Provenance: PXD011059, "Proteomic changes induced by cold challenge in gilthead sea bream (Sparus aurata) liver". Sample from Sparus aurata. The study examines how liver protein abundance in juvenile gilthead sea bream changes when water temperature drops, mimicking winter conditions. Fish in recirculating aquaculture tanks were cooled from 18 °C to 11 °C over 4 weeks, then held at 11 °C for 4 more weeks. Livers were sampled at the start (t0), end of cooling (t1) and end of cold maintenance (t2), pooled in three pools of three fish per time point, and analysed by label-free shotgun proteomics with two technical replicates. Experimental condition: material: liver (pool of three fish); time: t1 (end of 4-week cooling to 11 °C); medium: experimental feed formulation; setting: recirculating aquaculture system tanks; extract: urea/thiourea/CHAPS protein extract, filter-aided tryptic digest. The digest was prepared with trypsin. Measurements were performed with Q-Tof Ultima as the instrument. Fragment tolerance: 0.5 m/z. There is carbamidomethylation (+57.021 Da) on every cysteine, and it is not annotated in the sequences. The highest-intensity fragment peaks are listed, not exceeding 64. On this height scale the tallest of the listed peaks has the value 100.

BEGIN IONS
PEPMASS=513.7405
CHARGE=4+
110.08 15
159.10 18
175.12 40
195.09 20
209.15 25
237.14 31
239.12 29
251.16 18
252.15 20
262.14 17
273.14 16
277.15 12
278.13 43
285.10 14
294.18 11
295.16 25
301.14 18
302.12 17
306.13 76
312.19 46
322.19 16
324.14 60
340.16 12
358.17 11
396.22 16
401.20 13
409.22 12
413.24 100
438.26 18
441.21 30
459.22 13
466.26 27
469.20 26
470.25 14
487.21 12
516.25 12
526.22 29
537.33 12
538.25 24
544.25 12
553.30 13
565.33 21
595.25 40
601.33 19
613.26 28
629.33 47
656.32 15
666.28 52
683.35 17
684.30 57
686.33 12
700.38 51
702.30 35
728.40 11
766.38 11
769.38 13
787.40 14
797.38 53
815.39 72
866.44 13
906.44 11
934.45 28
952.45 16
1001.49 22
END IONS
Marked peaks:
110.08,immonium H
159.10,immonium W
175.12,y1+
294.18,y2-H2O+
295.16,y2-NH3+
306.13,b3-H2O+
312.19,y2+
324.14,b3+
396.22,y3-NH3+
413.24,y3+
459.22,a4+
469.20,b4-H2O+
487.21,b4+
516.25,a5+
526.22,b5-H2O+ or b10++
544.25,b5+
613.26,b6-H2O+
683.35,y5-NH3+
684.30,b7-H2O+
700.38,y5+
702.30,b7+
797.38,b8-H2O+ or y6-H2O+
815.39,y6+ or b8+
934.45,b9-H2O+
952.45,b9+
1001.49,y7+
Interpretation: EGHYGSALHVWDWTTHR (very high)
Molecular formula: C93H126N28O26
Monoisotopic mass: 2050.9398 Da
Precursor mass error: -3.4 ppm
Intensity explained: 54%
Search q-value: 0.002
Protein: Methanethiol oxidase (SELENBP1, A0A671U4Y0)
Taxon: Sparus aurata
Neutral mass: 2050.933 Da